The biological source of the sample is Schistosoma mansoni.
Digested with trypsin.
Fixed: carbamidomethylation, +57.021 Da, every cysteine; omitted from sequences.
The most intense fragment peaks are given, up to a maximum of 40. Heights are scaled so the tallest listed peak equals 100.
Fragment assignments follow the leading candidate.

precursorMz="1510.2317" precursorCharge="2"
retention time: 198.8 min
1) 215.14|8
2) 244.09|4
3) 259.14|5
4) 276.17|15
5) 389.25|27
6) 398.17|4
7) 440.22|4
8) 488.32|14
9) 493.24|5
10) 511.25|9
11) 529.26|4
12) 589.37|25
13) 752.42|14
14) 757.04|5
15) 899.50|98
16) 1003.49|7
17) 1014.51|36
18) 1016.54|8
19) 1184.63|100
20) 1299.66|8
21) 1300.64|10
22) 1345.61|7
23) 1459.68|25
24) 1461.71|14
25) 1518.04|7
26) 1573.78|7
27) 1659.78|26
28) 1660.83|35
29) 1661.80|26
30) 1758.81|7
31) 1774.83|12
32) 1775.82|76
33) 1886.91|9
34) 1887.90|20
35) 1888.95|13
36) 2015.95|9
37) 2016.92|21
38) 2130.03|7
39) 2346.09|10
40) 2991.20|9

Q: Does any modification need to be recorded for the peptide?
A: No reportable modification.

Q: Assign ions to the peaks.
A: {"276.17": "y2 +TR", "389.25": "y3 +I", "488.32": "y4 +V", "589.37": "y5 +T", "752.42": "y6 +Y", "899.50": "y7 +F", "1014.51": "y8 +D", "1184.63": "y10 +GI", "1299.66": "y11 +D", "1459.68": "y12 +C", "1659.78": "y14 +SL", "1774.83": "y15 +D", "1887.90": "y16 +I", "2016.92": "y17 +E", "2130.03": "y18 +L", "215.14": "b2 +TL", "1003.49": "b10", "259.14": "y2-NH3", "529.26": "b6-H2O", "511.25": "int. FYTV"}

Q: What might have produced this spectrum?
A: TLSSSAQTNLEIDSLCDGIDFYTVITR [0.99]

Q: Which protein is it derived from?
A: Heat shock protein 70 (A0A5K4F1Y0), residues 271 to 297; the same sequence is also encoded elsewhere (other genes: 2).

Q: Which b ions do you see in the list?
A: b2 and b10.